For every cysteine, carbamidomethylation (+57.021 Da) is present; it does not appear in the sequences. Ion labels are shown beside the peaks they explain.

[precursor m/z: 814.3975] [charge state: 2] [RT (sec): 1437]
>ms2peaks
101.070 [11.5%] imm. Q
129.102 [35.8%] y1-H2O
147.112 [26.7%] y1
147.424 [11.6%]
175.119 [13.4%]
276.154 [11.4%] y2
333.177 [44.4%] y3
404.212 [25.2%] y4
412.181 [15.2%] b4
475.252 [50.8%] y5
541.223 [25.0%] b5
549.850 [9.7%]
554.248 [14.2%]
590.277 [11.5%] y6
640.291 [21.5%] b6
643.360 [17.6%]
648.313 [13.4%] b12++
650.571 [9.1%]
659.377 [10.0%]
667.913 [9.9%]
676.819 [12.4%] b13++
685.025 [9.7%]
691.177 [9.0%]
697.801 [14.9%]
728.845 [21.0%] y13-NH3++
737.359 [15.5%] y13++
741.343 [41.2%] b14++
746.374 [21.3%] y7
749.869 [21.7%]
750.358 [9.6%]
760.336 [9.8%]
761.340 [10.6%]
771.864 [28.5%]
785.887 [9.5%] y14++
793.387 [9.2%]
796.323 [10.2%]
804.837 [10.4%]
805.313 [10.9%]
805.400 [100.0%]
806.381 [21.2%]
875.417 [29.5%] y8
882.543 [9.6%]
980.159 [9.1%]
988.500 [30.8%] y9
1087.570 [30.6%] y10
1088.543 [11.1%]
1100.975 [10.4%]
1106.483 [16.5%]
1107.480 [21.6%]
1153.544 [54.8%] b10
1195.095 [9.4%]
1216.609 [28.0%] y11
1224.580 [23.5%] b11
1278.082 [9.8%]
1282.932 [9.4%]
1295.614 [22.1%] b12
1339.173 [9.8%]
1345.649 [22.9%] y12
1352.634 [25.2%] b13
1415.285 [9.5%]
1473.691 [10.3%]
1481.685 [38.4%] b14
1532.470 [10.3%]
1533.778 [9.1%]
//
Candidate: GPQEEVLERDAAGEK
Confidence: almost certain
Theoretical neutral mass: 1626.7849 Da
Intensity explained: 58%
Backbone bonds with an ion: 14 of 14
Stretches of unproven order: none

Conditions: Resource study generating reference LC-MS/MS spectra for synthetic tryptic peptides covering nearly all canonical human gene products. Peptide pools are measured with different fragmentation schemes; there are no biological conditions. Experimental condition: run type: standard. MS2 fragmentation method: HCD. Origin: chemical peptide synthesis.